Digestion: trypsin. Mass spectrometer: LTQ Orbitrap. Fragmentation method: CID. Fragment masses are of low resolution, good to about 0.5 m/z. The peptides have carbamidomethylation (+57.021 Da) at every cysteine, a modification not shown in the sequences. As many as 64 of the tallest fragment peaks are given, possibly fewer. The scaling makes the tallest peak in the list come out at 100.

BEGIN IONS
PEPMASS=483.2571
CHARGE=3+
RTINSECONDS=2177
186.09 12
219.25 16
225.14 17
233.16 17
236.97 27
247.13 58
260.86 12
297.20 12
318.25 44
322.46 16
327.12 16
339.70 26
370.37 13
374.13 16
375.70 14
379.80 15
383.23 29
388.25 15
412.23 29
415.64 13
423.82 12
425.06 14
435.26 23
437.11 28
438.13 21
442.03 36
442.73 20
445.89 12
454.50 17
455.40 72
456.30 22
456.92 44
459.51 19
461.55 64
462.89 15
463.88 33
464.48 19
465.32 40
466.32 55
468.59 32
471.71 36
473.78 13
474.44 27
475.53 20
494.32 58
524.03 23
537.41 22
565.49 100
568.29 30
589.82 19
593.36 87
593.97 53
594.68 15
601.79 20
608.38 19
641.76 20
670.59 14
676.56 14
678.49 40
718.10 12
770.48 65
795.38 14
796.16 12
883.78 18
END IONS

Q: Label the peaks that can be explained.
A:
565.49 y5
770.48 b8
494.32 y4
678.49 y6
568.29 y11(2+)
412.23 b4

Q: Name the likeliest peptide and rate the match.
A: LAQVSAAEIADGFR 99%

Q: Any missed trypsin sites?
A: Zero.

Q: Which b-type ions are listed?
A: b4 and b8.